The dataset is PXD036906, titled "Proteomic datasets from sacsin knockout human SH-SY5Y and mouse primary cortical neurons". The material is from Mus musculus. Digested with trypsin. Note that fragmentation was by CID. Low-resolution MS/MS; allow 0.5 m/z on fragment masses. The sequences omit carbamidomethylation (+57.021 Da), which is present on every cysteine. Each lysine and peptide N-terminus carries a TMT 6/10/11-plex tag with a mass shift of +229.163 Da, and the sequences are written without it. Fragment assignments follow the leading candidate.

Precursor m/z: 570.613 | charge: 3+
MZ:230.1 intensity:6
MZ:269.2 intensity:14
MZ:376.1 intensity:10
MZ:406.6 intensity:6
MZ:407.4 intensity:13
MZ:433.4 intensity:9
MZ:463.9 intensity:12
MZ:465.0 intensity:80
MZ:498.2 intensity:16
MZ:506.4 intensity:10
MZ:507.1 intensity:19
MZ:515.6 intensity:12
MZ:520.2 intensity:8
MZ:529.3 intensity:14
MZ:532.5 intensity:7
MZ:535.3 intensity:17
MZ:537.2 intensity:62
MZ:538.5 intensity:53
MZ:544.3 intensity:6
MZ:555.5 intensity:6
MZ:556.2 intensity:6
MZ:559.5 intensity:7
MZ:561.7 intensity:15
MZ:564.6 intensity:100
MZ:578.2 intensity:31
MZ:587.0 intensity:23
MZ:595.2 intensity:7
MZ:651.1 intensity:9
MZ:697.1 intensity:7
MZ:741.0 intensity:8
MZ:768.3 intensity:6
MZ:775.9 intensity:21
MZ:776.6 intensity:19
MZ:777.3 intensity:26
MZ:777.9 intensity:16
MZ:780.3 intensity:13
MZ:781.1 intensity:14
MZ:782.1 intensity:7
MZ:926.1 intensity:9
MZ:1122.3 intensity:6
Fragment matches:
y5: 537.2
y5++: 269.2
y6: 697.1
b6++: 463.9
b12++: 768.3
y5-NH3: 520.2
b7-H2O++: 498.2
b8-H2O++: 578.2
b7++ or b2: 507.1
precursor-H2O+++: 564.6
Proposed peptides: {"NYYAANSCPPPAR": 0.90}
Modified residues: only the fixed ones
Chemical formula: C72[13C]4H113N20[15N]O22S
Share of listed intensity explained: 38%
Bonds covered: 4 of 12
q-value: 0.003